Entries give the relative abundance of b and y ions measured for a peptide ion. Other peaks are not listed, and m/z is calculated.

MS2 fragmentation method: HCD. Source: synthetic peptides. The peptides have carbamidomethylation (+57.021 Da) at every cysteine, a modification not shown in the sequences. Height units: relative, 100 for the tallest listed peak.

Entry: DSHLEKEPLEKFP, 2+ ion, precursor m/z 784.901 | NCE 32
727.370: 100 "b12^2"
340.125: 59 "b3"
263.139: 33 "y2"
116.071: 31 "y1"
653.836: 31 "b11^2"
453.209: 25 "b4"
582.252: 22 "b5"
1178.569: 19 "b10"
589.788: 9 "b10^2"
710.347: 9 "b6"
525.267: 5 "b9^2"
1049.526: 5 "b9"
468.725: 5 "b8^2"
391.234: 5 "y3"

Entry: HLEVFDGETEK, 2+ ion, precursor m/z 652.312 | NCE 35
251.150: 100 "b2"
563.267: 40 "y5"
1053.474: 39 "y9"
377.203: 32 "y3"
147.113: 31 "y1"
380.193: 23 "b3"
825.362: 23 "y7"
479.261: 21 "b4"
1166.558: 20 "y10"
924.431: 17 "y8"
678.294: 14 "y6"
276.155: 13 "y2"
741.357: 13 "b6"
927.421: 8 "b8"
626.330: 7 "b5"
506.246: 6 "y4"
798.378: 6 "b7"
1028.468: 5 "b9"
1157.511: 2 "b10"
527.240: 2 "y9^2"
579.259: 2 "b10^2"

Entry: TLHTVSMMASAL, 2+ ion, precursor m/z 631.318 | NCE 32
770.387: 100 "b7"
203.139: 81 "y2"
901.427: 73 "b8"
132.102: 68 "y1"
972.464: 42 "b9"
639.346: 41 "b6"
552.314: 35 "b5"
352.198: 34 "b3"
453.246: 33 "b4"
451.217: 22 "b8^2"
1059.496: 16 "b10"
385.697: 12 "b7^2"
290.171: 12 "y3"
910.437: 11 "y9"
486.736: 8 "b9^2"
530.252: 7 "b10^2"
492.249: 6 "y5"
215.139: 4 "b2"
361.208: 4 "y4"
1130.533: 4 "b11"

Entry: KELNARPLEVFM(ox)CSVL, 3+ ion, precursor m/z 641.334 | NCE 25
846.416: 100 "b14^2"
895.950: 94 "b15^2"
722.884: 85 "b12^2"
649.367: 79 "b11^2"
132.102: 47 "y1"
802.900: 47 "b13^2"
575.833: 34 "b10^2"
231.170: 27 "y2"
526.298: 9 "b9^2"
832.929: 3 "y14^2"
1150.658: 3 "b10"
461.777: 2 "b8^2"

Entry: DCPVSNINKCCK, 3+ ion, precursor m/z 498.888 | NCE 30
610.300: 100 "y10^2"
1023.471: 52 "y8"
512.239: 44 "y8^2"
276.065: 32 "b2"
561.773: 20 "y9^2"
709.312: 17 "y5"
147.113: 10 "y1"
467.174: 8 "y3"
595.269: 7 "y4"
307.143: 7 "y2"
822.396: 7 "y6"
1122.539: 5 "y9"
936.439: 5 "y7"
468.723: 1 "y7^2"
234.091: 1 "y3^2"

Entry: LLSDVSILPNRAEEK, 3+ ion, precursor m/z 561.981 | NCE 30
729.383: 100 "y13^2"
227.175: 25 "b2"
843.432: 22 "y7"
578.820: 20 "y10^2"
785.925: 16 "y14^2"
628.354: 15 "y11^2"
685.867: 10 "y12^2"
956.516: 9 "y8"
276.155: 6 "y2"
478.762: 6 "y8^2"
147.113: 4 "y1"
422.220: 4 "y7^2"
535.304: 3 "y9^2"
1156.632: 3 "y10"
615.335: 3 "b6"
314.207: 3 "b3"
528.303: 2 "b5"
429.234: 2 "b4"
1069.600: 2 "y9"
476.235: 1 "y4"
746.379: 1 "y6"
203.103: 1 "y3^2"
405.198: 1 "y3"
632.336: 1 "y5"

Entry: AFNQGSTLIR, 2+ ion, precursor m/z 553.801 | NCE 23
646.388: 100 "y6"
444.749: 87 "y8^2"
888.490: 63 "y8"
774.447: 42 "y7"
219.113: 34 "b2"
461.214: 20 "b4"
333.156: 18 "b3"
589.367: 18 "y5"
518.283: 17 "y9^2"
175.119: 15 "y1"
502.335: 11 "y4"
288.203: 10 "y2"
401.287: 7 "y3"
932.484: 4 "b9"
387.727: 3 "y7^2"
819.400: 3 "b8"
605.268: 2 "b6"

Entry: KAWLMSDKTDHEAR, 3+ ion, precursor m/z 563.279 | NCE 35
512.258: 100 "y4"
780.367: 74 "y13^2"
595.267: 73 "y10^2"
651.809: 73 "y11^2"
744.849: 68 "y12^2"
728.332: 67 "y6"
175.119: 66 "y1"
246.156: 58 "y2"
529.747: 54 "y9^2"
1058.486: 43 "y9"
1189.527: 39 "y10"
627.284: 36 "y5"
256.632: 33 "y4^2"
428.717: 31 "y7^2"
200.139: 29 "b2"
375.199: 27 "y3"
856.427: 26 "y7"
499.303: 20 "b4"
386.219: 15 "b3"
971.454: 15 "y8"
364.670: 14 "y6^2"
717.375: 12 "b6"
314.146: 12 "y5^2"
630.343: 11 "b5"
486.231: 11 "y8^2"
1302.611: 10 "y11"
832.402: 9 "b7"
531.276: 9 "b9^2"

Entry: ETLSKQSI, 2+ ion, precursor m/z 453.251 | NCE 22
562.320: 100 "y5"
675.404: 60 "y6"
132.102: 36 "y1"
219.134: 34 "y2"
475.287: 34 "y4"
338.205: 31 "y6^2"
231.098: 22 "b2"
347.193: 10 "y3"
774.399: 9 "b7"
344.187: 7 "b6^2"
687.367: 6 "b6"
388.729: 5 "y7^2"
776.451: 4 "y7"
559.309: 2 "b5"
387.703: 1 "b7^2"
281.663: 1 "y5^2"

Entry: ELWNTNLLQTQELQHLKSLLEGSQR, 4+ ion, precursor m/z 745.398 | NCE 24
850.793: 100 "y22^3"
912.819: 89 "y23^3"
812.778: 75 "y21^3"
779.096: 68 "y20^3"
243.134: 65 "b2"
703.387: 56 "y18^3"
934.005: 34 "y16^2"
998.035: 30 "y17^2"
665.692: 30 "y17^3"
447.231: 22 "y4"
634.359: 22 "y11^2"
576.274: 21 "y5"
623.006: 20 "y16^3"
689.358: 19 "y6"
819.452: 17 "y14^2"
844.787: 16 "b21^3"
429.213: 16 "b3"
1054.577: 16 "y18^2"
883.481: 14 "y15^2"
754.931: 12 "y13^2"
698.389: 11 "y12^2"
889.474: 8 "y8"
871.431: 8 "b7"
543.256: 7 "b4"
644.304: 6 "b5"
589.323: 6 "y15^3"
565.830: 5 "y10^2"
1111.119: 5 "y19^2"
509.288: 5 "y9^2"
1168.140: 4 "y20^2"
726.383: 4 "b18^3"
345.182: 3 "y6^2"
935.491: 3 "b24^3"
802.442: 3 "y7"
1218.664: 3 "y21^2"
390.210: 3 "y3"
950.514: 3 "y24^3"
175.119: 3 "y1"
801.773: 3 "b20^3"
984.515: 2 "b8"
546.637: 2 "y14^3"
503.623: 2 "y13^3"
924.966: 2 "b15^2"
445.241: 1 "y8^2"
1017.569: 1 "y9"
1045.555: 1 "b17^2"
981.508: 1 "b16^2"
423.242: 1 "y11^3"
303.178: 1 "y2"

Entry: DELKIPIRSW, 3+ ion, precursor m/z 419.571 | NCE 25
658.367: 100 "y5"
329.687: 56 "y5^2"
561.314: 23 "y4"
448.230: 22 "y3"
245.077: 21 "b2"
599.340: 18 "b5"
506.819: 18 "y8^2"
771.451: 14 "y6"
358.161: 11 "b3"
486.256: 10 "b4"
450.277: 5 "y7^2"
571.340: 4 "y9^2"
696.393: 2 "b6"
205.097: 2 "y1"
483.293: 2 "b8^2"
292.129: 2 "y2"
386.229: 1 "y6^2"
348.700: 1 "b6^2"
243.632: 1 "b4^2"
526.809: 1 "b9^2"
300.174: 1 "b5^2"
899.546: 1 "y7"